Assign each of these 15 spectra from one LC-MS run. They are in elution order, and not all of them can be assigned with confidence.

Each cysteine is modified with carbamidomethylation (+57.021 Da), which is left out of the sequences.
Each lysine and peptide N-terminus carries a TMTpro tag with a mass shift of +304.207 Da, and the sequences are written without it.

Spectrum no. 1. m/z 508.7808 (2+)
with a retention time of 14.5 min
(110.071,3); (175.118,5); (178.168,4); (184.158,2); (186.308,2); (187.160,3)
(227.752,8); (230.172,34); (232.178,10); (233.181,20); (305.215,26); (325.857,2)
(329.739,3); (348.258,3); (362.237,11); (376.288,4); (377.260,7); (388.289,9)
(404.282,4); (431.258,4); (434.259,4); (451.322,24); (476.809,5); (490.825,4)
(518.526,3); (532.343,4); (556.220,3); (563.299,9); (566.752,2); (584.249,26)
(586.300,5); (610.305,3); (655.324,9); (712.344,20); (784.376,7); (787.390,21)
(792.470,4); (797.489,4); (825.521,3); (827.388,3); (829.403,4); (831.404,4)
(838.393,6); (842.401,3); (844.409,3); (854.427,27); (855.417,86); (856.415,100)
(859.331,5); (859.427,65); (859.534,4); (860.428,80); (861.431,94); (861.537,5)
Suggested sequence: unknown

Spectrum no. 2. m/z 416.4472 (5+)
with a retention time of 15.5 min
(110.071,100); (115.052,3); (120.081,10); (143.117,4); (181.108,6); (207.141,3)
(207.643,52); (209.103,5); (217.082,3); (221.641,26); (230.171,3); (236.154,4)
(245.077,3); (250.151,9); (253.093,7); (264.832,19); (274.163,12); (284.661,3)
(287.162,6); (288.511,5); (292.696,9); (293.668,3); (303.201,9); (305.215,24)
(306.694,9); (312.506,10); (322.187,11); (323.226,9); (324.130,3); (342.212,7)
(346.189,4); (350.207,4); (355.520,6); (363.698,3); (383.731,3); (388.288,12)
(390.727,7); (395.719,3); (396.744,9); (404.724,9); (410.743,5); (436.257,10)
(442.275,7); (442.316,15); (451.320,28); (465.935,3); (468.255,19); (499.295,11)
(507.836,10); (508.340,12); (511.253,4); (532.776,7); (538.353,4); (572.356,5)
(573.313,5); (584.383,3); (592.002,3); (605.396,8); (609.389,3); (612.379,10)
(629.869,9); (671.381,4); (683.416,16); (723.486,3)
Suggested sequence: unidentified

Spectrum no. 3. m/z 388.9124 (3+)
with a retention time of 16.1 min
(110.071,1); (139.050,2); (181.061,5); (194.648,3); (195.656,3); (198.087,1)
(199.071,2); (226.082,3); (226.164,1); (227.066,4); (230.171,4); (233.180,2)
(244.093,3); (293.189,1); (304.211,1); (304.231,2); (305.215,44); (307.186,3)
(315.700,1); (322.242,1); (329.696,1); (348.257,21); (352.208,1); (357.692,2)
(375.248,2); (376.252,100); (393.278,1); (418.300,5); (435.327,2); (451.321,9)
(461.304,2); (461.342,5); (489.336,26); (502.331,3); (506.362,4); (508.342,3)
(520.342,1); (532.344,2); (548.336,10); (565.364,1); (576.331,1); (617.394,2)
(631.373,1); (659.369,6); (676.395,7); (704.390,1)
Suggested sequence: no reliable match

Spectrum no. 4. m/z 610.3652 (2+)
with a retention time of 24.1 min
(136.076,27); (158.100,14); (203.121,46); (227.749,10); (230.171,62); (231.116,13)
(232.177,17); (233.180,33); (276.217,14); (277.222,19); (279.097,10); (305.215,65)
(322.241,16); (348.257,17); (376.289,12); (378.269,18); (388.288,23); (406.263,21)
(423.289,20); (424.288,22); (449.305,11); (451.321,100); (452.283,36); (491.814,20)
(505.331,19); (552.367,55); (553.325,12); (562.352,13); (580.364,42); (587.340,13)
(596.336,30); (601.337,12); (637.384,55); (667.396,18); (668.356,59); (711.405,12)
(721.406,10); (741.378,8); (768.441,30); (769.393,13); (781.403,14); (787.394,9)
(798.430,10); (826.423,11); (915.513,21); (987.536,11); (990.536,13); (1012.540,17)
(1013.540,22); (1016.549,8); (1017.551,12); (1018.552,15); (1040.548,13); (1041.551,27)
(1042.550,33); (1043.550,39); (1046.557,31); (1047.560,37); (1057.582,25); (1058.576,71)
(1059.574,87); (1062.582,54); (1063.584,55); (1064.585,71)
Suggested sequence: not identified

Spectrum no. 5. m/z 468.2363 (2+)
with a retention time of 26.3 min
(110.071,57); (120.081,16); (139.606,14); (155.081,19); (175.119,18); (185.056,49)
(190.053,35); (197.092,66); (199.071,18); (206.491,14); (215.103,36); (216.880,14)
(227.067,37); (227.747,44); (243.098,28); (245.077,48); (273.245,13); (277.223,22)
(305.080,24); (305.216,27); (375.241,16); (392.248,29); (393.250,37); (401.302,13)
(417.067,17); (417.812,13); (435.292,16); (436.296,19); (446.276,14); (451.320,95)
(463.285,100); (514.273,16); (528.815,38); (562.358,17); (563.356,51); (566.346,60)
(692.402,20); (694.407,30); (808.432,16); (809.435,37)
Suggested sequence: unknown

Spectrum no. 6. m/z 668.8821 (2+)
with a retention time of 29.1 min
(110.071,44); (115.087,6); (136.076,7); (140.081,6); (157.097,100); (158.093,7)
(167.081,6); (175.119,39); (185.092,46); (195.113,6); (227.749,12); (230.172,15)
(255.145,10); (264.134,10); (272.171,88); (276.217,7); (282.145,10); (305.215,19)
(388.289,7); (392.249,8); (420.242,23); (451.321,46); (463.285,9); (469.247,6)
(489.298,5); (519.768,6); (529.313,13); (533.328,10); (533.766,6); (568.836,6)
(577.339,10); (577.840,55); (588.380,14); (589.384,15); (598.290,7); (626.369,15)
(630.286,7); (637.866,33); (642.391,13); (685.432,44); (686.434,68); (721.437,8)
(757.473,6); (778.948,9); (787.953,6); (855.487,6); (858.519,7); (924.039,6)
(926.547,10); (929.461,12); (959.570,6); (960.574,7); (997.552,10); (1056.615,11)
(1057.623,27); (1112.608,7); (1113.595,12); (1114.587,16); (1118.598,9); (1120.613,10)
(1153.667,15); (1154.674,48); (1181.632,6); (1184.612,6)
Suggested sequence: unassigned

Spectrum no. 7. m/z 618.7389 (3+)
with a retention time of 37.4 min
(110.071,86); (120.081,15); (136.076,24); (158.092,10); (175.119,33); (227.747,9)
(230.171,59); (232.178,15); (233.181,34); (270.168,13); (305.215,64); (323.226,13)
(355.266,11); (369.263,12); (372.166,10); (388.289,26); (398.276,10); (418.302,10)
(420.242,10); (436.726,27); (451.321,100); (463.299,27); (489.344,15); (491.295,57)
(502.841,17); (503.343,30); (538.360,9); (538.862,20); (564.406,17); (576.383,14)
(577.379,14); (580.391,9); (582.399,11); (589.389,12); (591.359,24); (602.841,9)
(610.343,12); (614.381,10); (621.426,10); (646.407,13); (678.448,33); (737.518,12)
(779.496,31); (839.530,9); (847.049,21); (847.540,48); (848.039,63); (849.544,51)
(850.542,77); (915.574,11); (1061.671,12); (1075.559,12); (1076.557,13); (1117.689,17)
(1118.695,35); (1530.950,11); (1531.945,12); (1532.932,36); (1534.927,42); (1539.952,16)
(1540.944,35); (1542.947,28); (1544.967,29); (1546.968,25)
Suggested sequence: no confident match

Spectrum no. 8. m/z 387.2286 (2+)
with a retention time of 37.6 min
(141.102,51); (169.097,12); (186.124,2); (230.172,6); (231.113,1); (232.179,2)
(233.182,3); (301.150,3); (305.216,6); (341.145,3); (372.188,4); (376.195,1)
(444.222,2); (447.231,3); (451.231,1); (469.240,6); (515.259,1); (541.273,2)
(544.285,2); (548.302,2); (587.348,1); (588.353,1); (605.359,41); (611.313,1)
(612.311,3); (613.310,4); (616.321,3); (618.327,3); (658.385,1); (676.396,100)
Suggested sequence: not identified

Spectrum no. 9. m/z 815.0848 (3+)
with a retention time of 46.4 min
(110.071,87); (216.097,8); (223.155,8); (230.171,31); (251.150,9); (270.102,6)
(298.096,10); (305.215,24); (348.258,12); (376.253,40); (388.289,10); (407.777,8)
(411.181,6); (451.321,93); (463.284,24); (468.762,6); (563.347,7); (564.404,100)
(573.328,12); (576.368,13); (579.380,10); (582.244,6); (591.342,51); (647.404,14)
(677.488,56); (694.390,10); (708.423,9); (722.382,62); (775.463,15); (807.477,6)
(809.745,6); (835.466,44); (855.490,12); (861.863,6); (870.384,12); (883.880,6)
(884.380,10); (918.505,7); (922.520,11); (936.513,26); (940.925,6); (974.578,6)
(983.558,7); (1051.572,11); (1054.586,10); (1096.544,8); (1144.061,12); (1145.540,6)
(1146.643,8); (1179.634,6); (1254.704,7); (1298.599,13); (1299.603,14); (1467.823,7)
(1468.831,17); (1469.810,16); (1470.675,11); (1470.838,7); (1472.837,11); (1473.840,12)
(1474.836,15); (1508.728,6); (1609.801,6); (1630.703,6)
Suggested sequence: none found

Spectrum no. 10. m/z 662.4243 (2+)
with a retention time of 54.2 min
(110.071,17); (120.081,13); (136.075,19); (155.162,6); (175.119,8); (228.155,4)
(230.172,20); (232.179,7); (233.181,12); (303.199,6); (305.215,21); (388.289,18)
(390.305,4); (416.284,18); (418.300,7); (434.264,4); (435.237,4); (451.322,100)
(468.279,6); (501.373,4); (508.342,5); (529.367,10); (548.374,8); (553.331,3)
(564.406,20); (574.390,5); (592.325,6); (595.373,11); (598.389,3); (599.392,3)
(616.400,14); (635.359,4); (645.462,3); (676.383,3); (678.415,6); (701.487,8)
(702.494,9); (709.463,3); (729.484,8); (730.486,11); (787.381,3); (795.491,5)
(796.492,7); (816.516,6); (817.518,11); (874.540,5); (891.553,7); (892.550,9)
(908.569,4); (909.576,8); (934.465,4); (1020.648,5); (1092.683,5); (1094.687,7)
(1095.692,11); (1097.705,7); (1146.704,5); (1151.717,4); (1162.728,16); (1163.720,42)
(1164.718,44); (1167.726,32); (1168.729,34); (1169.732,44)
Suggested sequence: TPLLSGK
Conf.: speculative
Peak identities: 305.215 (cleaved tag) | 451.322 (y1) | 508.342 (y2) | 595.373 (y3) | 598.389 (b3-H2O) | 616.400 (b3) | 701.487 (a4) | 729.484 (b4) | 816.516 (b5)

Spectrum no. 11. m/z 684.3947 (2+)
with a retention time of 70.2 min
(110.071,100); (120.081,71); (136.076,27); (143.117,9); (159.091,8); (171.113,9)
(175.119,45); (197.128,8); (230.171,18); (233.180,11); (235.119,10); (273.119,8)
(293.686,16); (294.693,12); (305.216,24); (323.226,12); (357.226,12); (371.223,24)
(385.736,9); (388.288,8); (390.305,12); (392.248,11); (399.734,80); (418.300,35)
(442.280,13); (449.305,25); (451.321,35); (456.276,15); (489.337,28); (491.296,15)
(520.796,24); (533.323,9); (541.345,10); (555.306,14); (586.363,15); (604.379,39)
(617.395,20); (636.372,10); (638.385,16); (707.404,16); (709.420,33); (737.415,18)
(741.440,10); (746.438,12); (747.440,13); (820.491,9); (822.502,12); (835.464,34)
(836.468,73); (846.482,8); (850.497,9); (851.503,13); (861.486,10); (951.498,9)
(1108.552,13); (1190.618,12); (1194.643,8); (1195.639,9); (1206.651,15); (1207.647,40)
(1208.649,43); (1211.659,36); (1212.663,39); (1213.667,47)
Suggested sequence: LDGFILTER
Conf.: tentative
Peak identities: 120.081 (immonium F) | 175.119 (y1) | 305.216 (cleaved tag) | 390.305 (a1) | 418.300 (b1) | 533.323 (b2) | 709.420 (a4) | 737.415 (b4) | 822.502 (a5) | 835.464 (y7) | 850.497 (b5)

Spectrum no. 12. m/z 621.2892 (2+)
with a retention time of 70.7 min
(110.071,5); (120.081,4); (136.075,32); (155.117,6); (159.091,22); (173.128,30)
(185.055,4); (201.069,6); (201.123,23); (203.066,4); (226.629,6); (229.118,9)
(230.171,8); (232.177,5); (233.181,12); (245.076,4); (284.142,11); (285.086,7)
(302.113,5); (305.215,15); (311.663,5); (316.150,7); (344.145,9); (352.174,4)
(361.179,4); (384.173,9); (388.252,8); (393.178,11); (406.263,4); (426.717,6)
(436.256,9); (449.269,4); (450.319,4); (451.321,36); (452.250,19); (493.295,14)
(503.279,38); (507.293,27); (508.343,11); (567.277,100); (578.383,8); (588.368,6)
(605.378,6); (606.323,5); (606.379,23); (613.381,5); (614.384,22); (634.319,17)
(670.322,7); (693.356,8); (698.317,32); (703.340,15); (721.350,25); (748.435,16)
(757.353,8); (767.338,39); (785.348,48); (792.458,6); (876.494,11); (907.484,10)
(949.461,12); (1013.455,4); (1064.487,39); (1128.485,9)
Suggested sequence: none found

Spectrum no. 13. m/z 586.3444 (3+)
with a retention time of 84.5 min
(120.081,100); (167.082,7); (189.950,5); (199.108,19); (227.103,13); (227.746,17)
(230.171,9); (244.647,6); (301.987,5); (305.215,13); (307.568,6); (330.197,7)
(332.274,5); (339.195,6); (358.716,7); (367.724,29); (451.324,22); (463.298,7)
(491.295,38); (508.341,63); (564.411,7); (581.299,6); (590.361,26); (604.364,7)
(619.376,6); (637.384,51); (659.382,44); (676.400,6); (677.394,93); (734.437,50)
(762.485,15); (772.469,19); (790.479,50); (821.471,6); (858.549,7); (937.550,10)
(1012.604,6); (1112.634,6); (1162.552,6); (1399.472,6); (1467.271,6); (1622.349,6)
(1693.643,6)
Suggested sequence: unknown

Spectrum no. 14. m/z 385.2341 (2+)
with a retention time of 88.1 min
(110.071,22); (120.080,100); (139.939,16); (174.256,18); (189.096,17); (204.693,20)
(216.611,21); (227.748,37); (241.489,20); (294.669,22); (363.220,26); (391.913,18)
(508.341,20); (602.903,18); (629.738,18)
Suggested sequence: no reliable match

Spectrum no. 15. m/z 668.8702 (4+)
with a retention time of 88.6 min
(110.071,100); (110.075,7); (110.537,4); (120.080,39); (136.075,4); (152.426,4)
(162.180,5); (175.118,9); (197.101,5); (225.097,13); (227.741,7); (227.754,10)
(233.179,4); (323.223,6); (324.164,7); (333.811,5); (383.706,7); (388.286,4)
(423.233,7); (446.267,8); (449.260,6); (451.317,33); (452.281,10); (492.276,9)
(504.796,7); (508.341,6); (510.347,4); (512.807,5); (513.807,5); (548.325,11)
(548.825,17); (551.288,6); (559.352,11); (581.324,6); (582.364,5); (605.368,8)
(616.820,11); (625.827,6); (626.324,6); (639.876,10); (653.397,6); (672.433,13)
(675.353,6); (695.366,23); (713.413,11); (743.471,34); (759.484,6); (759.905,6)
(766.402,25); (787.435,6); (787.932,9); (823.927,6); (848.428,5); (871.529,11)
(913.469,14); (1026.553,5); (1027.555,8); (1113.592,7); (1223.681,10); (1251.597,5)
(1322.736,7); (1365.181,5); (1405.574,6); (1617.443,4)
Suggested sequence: unassigned

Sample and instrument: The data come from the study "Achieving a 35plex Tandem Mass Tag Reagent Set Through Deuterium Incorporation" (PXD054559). This sample is of Homo sapiens origin. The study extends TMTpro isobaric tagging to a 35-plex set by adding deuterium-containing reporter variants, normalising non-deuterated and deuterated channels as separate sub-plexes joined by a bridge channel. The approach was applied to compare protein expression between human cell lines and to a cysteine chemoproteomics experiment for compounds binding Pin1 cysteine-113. Digest: trypsin. Dissociation method: HCD.